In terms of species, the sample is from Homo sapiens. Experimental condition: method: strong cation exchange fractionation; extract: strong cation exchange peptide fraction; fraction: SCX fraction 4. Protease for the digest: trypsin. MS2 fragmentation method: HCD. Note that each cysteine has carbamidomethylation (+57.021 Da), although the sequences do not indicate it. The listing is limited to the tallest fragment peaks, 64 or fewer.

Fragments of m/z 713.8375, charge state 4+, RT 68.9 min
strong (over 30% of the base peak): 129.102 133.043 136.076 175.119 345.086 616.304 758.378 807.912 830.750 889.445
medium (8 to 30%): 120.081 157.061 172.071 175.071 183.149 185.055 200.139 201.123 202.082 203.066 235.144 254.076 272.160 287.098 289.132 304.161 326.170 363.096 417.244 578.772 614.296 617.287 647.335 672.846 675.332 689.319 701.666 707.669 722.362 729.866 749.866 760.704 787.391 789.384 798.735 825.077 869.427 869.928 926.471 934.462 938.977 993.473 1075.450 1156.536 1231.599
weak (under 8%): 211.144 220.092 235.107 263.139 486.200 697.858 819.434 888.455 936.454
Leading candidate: DSCPLDCKVYVGNLGNNGNKTELER
How sure: almost certain, 99%
Could also be: none found
Chemical formula: C117H190N36O43S2
Theoretical neutral mass: 2851.3229 Da
Error: -0.7 ppm
Protein's organism: Homo sapiens
Stretches of unproven order: D1-S2, P4-L5, C7-K8, G15-K20, T21-E22
Annotated peaks: imm C(cam) (133.04) | y22+++ (830.75) | b3-H2O (345.09) | y14++ (758.38) | imm Y (136.08) | y16++ (889.45) | y15++ (807.91) | y11++ (616.30) | y1 (175.12) | b3 (363.10) | y12++ (672.85) | internal GN (172.07) | internal PLD (326.17) | y13++ (729.87) | a2 (175.07) | internal PL-CO (183.15) | y5 (647.34) | b2 (203.07) | y17++ (938.98) | internal PLDCK (614.30) | y14-NH3++ (749.87) | internal VY-CO (235.14) | y20+++ (760.70) | y19+++ (722.36) | b2-H2O (185.06) | y2 (304.16) | y3 (417.24) | y11 (1231.60) | b9 (1075.45) | internal CK (289.13) | internal CPLD (486.20) | internal VY (263.14) | internal PL (211.14)